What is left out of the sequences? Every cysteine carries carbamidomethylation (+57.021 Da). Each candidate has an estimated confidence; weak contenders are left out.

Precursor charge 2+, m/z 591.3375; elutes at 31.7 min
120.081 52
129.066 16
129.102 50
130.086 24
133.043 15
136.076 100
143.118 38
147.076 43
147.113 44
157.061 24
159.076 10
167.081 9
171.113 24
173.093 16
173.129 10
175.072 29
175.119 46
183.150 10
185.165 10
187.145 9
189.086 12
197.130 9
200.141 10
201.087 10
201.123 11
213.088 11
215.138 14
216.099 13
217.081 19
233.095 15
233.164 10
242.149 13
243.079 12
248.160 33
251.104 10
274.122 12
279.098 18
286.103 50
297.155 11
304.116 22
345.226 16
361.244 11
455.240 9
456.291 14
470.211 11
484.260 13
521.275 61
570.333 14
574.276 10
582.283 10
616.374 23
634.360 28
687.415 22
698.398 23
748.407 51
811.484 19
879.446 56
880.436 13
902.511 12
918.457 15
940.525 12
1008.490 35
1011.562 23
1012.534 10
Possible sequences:
1. AVAELQNPAIR - 0.99
Modified residues: none | Molecular formula: C51H88N16O16 | Matched intensity: 16% | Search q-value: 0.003 | Neutral mass: 1180.660 Da | Residues whose order the peaks leave open: A1-V2, P8-I10
Marked peaks: 143.12 is a2 | 171.11 is b2 | 175.12 is y1 | 242.15 is b3 | 456.29 is y4 | 570.33 is y5 | 698.40 is y6 | 811.48 is y7 | 940.53 is y8 | 1011.56 is y9

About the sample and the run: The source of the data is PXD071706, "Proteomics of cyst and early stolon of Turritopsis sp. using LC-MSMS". Sample details: organism: Turritopsis sp; material: cyst; treatment: mechanical injury. Cleavage enzyme: trypsin. Recorded with HCD fragmentation (instrument: LTQ Orbitrap).